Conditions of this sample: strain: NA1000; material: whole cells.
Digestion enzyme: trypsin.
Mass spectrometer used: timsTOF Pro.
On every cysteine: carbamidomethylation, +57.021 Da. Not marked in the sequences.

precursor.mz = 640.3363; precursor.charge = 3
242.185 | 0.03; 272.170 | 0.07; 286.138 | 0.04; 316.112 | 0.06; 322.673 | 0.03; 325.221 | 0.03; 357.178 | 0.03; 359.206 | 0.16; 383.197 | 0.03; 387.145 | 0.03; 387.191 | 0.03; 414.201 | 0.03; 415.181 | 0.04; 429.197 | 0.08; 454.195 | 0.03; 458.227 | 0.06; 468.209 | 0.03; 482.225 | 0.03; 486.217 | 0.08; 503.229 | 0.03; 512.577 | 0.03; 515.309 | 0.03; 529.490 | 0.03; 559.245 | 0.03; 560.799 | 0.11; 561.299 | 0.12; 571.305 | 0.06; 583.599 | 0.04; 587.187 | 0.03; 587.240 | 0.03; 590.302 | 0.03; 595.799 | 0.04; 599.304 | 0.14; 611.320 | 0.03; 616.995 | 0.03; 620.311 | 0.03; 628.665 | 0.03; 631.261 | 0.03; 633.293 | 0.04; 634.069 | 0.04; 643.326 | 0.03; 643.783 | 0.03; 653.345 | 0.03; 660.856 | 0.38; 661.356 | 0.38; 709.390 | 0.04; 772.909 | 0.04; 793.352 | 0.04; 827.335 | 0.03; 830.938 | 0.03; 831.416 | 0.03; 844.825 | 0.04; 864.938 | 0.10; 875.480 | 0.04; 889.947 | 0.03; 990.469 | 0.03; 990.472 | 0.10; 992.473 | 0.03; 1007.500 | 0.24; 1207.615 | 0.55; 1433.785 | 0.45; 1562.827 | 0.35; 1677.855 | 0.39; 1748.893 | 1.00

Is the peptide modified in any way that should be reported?
Modifications to report: none.

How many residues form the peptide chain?
Residues: 17.

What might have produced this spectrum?
1) AVADEILSLPEHERPSR (confident, 99%)

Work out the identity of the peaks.
mz,ion
286.138,internal VAD
316.112,internal ADE
322.673,y5^2+
357.178,b4
359.206,y3
415.181,internal VADE
429.197,internal ADEI
458.227,a5
468.209,b5-H2O
486.217,b5
515.309,y4
560.799,y9^2+
561.299,y9^2+ isotope
571.305,a6
595.799,y10-NH3^2+
599.304,b6
660.856,y11^2+
661.356,y11^2+ isotope
772.909,y13-H2O^2+
990.472,y8-NH3
1007.500,y8
1207.615,y10
1433.785,y12
1562.827,y13
1677.855,y14
1748.893,y15

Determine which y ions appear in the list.
y3, y4, y5, y8, y9, y10, y11, y12, y13, y14 and y15.